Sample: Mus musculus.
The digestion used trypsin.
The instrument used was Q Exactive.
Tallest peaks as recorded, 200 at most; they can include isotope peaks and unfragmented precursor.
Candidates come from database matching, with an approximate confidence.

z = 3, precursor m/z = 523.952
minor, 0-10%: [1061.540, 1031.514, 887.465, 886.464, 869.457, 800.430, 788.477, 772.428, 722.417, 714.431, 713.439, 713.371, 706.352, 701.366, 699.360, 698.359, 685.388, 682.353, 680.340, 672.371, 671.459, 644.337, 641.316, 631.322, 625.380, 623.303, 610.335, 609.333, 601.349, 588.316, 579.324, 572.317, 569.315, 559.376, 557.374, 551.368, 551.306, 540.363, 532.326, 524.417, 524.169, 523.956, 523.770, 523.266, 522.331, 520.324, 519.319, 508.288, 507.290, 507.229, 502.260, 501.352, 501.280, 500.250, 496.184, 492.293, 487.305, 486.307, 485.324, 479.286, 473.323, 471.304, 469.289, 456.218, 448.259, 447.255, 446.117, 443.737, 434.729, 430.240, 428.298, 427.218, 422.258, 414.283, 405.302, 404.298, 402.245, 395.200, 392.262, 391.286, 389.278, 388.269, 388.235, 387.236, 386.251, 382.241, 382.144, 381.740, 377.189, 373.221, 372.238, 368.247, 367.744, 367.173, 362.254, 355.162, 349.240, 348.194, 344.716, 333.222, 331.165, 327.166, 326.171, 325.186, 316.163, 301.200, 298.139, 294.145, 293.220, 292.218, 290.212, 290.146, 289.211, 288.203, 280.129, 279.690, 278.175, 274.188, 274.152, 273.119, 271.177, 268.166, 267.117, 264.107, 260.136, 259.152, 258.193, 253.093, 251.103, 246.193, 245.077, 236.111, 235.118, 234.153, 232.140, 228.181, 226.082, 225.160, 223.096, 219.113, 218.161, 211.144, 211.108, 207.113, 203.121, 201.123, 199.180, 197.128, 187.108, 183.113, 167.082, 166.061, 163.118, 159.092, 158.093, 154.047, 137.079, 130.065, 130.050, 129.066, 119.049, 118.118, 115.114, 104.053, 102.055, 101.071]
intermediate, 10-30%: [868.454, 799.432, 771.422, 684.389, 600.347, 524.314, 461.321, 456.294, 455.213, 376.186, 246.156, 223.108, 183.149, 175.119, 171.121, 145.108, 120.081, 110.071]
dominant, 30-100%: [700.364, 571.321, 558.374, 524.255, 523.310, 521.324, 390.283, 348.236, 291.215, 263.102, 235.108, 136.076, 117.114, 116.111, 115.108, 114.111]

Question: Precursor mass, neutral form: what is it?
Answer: Using (m/z − 1.00728) × 3, the mass is 1568.834 Da.

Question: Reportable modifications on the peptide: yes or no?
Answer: Reportable modification: yes; an iTRAQ 4-plex tag on the N-terminus and an iTRAQ 4-plex tag on K11.

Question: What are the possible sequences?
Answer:
1. [iTRAQ4plex]-TPLDEVSYMVK[iTRAQ4plex]: confident, 99%

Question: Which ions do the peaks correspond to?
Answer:
291.215  y1+
136.076  imm. Y
390.283  y2+
700.364  b5+
521.324  y3+
117.114  reporter ion
571.321  b4+
114.111  reporter ion
115.108  reporter ion
116.111  reporter ion
868.454  b7-H2O+
246.156  b1+
771.422  y5+
145.108  cleaved tag
455.213  int. PLDE
684.389  y4+
456.294  b3+
799.432  b6+
701.366  b5+ M+1
292.218  y1+ M+1
326.171  int. PLD
102.055  imm. E
886.464  b7+
104.053  imm. M
672.371  a5+
869.457  b7-H2O+ M+1
522.331  y3+ M+1
391.286  y2+ M+1
218.161  a1+
137.079  imm. Y M+1
772.428  y5+ M+1
293.220  y1+ M+2
428.298  a3+
685.388  y4+ M+1
382.144  int. SYM
115.114  reporter ion
523.956  p+++
682.353  b5-H2O+
887.465  b7+ M+1
118.118  reporter ion M+1
641.316  int. PLDEVS
274.188  y1-NH3+
1031.514  b8-H2O+
800.430  b6+ M+1
456.218  int. PLDE M+1

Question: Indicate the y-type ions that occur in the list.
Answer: y1, y2, y3, y4 and y5.

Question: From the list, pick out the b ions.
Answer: b1, b3, b4, b5, b6 and b7.

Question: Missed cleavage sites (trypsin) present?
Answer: No missed cleavages.

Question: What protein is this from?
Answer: Fibrous sheath-interacting protein 2 (Fsip2, A2ARZ3), residues 4284 to 4294.